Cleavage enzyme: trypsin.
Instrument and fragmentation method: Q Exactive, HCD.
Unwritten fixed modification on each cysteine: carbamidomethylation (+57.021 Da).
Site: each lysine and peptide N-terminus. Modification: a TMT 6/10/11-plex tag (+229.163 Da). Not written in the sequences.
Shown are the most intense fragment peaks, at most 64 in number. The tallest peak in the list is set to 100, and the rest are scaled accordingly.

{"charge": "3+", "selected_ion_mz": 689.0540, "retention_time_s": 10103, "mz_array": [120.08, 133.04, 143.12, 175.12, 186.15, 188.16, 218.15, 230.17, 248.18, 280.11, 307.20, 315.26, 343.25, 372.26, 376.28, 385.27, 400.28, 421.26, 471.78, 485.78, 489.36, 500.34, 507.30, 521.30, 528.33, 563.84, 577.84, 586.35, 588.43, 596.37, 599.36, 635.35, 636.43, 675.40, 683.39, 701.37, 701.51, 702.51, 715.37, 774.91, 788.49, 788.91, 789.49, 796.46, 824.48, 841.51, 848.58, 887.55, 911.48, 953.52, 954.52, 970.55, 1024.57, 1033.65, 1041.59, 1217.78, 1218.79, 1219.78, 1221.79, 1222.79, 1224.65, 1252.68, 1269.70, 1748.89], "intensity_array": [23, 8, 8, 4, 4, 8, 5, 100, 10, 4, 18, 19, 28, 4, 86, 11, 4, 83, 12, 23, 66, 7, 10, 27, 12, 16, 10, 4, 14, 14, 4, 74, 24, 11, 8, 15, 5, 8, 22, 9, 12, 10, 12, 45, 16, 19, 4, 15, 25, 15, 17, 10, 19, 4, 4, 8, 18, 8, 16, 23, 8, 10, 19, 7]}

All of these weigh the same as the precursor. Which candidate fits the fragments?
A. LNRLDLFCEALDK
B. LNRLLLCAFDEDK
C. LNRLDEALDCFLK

LNRLDEALDCFLK, choice C. How many b and y ions does each candidate match? 6 for A, 3 for B and 20 for C.

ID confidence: high, 99%
Labelled peaks: 120.08 [F immonium]; 133.04 [C(cam) immonium]; 230.17 [intact tag]; 307.20 [b3++]; 315.26 [a1]; 343.25 [b1]; 376.28 [y1]; 421.26 [b5++]; 485.78 [b6++]; 489.36 [y2]; 521.30 [b7++]; 577.84 [b8++]; 596.37 [b3-NH3]; 635.35 [b9++]; 636.43 [y3]; 683.39 [precursor-NH3+++]; 715.37 [b10++]; 788.91 [b11++]; 796.46 [y4]; 824.48 [b5-NH3]; 841.51 [b5]; 911.48 [y5]; 953.52 [b6-NH3]; 954.52 [b6-NH3 iso1]; 970.55 [b6]; 1024.57 [y6]; 1041.59 [b7]; 1224.65 [y8]; 1252.68 [b9-NH3]; 1269.70 [b9]